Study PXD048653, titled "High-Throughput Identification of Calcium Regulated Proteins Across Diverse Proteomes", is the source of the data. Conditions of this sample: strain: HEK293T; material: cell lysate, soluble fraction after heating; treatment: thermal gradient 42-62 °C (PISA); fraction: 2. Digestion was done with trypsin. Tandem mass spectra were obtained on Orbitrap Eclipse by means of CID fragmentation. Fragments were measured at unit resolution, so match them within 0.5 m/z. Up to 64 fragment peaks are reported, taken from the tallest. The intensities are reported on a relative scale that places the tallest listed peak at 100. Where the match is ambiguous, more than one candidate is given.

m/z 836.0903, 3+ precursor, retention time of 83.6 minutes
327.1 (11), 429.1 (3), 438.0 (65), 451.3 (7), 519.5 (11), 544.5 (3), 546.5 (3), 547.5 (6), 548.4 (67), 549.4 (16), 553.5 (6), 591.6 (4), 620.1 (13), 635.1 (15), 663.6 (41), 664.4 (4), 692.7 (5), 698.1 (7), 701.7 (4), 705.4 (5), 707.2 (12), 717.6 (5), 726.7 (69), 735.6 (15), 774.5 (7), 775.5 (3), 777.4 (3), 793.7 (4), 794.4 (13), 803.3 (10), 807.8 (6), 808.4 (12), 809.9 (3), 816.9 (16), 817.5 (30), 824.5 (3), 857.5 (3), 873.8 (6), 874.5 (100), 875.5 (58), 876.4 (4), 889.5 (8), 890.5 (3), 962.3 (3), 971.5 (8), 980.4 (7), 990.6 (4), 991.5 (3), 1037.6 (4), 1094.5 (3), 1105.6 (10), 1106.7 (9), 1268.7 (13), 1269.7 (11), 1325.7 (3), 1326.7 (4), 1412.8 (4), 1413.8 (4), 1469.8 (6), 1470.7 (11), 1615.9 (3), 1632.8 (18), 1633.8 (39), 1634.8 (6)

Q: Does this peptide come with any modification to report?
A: Yes. Present: a TMTpro tag on the N-terminus and a TMTpro tag on K17.

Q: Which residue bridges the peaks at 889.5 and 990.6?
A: Gap of 101.1 observed, consistent with residue mass 101.0 for threonine (T).

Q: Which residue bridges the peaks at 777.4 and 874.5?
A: For a gap of 97.1, the match is proline (P), with residue mass 97.1.

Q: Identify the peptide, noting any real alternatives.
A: {"(tmtpro)-LQDLDTDYGSGYPNDPK(tmtpro)": "firm, 99%"}

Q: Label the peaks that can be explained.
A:
m/z 438.0: y5++
m/z 451.3: y1
m/z 519.5: y6++
m/z 546.5: b2
m/z 548.4: y2
m/z 549.4: y2 isotope
m/z 591.6: y8++
m/z 620.1: y9++
m/z 635.1: b8++
m/z 663.6: b9++ or y3
m/z 701.7: y10++
m/z 707.2: b10++
m/z 726.7: b11-H2O++
m/z 735.6: b11++
m/z 774.5: b4
m/z 775.5: b4 isotope
m/z 777.4: y4
m/z 816.9: b12++
m/z 857.5: y5-NH3
m/z 874.5: y5
m/z 875.5: y5 isotope
m/z 889.5: b5
m/z 890.5: b5 isotope
m/z 990.6: b6
m/z 991.5: b6 isotope
m/z 1037.6: y6
m/z 1094.5: y7
m/z 1105.6: b7
m/z 1106.7: b7 isotope
m/z 1268.7: b8
m/z 1269.7: b8 isotope
m/z 1325.7: b9
m/z 1412.8: b10
m/z 1413.8: b10 isotope
m/z 1469.8: b11
m/z 1615.9: b12-NH3
m/z 1632.8: b12

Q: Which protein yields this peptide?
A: Ribonuclease H2 subunit A (RNASEH2A, O75792), residues 199 to 215.

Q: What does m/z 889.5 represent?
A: m/z 889.5, ion b5, the first 5 residues (LQDLD), charge 1+.

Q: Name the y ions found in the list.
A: y1, y2, y4, y5, y6, y7, y8, y9 and y10.

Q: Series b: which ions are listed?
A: b2, b4, b5, b6, b7, b8, b9, b10, b11 and b12.